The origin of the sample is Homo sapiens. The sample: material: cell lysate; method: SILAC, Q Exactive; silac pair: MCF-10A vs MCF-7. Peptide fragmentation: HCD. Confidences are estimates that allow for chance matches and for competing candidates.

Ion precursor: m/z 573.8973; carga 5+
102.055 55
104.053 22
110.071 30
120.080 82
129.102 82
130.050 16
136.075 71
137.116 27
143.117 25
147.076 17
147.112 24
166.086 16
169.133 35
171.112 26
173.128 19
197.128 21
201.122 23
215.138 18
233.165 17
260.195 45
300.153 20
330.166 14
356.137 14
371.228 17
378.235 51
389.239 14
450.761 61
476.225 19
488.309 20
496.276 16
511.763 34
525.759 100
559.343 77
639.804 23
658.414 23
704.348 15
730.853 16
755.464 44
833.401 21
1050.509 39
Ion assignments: y1 at 147.112; y2 at 260.195; y3 at 389.239; y4 at 488.309; y5 at 559.343; y6 at 658.414; y7 at 755.464; y7++ at 378.235; b3 at 356.137; b9++ at 476.225; b10 at 1050.509; b10++ at 525.759; b12++ at 639.804; y1-H2O at 129.102; y3-H2O at 371.228; int(LG-CO) at 143.117; int(VP-CO) at 169.133; int(LG) at 171.112; int(SL-CO) at 173.128; int(VP) at 197.128; int(SL) at 201.122; int(AVE) at 300.153; int(SLE) at 330.166; int(PVAVE) at 496.276; imm(E) at 102.055; imm(M) at 104.053; imm(H) at 110.071; imm(Y) at 136.075
Candidates:
1. MSHLGRPDGVPMPDKYSLEPVAVELK (0.90)
Mods: none; Elemental formula: C127H205N33O38S2; Theoretical neutral mass: 2864.4565 Da; Bonds covered: 11 of 25; Protein match: Phosphoglycerate kinase 1 (PGK1, P00558)